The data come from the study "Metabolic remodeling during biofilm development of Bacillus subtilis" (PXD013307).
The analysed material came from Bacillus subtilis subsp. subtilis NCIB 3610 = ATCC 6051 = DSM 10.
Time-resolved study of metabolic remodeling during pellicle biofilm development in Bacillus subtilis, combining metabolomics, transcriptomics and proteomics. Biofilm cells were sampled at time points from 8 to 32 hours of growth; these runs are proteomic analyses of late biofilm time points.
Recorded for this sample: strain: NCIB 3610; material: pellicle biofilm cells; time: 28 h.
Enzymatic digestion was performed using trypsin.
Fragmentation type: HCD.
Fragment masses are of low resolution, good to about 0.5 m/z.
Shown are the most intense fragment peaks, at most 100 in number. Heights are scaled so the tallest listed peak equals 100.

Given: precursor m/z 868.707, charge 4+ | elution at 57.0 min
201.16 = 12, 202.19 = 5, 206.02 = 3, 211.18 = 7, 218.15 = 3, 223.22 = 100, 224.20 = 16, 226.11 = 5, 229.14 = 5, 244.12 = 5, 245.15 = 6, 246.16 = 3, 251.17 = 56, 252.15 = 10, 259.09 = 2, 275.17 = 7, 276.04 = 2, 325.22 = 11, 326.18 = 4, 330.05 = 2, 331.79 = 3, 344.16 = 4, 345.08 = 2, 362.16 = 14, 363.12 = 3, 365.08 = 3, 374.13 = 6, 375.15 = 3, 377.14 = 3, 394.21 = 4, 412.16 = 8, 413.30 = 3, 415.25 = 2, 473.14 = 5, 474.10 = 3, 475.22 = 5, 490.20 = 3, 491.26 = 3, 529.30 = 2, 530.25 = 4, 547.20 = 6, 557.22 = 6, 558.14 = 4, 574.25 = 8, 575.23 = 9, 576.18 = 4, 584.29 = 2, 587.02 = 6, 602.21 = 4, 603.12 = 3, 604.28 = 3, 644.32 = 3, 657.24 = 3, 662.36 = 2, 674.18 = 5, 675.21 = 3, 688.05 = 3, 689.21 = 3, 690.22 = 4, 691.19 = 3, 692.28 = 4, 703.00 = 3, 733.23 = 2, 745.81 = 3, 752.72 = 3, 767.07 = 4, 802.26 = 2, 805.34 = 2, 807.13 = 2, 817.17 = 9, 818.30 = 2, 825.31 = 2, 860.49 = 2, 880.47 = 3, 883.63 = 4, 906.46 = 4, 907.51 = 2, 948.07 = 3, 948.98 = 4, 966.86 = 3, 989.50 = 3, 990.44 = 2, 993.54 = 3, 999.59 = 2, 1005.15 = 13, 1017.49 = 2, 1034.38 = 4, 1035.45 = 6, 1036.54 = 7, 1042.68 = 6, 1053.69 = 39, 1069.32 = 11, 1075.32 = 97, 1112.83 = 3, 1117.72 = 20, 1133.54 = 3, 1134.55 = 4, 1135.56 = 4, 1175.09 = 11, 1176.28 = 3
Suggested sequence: HIPLNSYVSLDKPIFDEESDRTLLDVISGAK (prob. 0.99)
Theoretical neutral mass: 3470.7933 Da | Cleavages seen: 11 of 30 | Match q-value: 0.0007 | Precursor neutral mass: 3470.799 Da | Order not fixed by the main ion series: H1-I2, P3-N5, V8-L10, D11-D16, E17-D25, A30-K31
Annotated peaks:
201.16,y2-NH3+
218.15,y2+
223.22,a2+
251.17,b2+
275.17,y3+
362.16,y4+
363.12,y4+ isotope
475.22,y5+
574.25,y6+
575.23,b5+
576.18,b5+ isotope
662.36,b6+
817.17,y15++
825.31,b7+
1175.09,y21++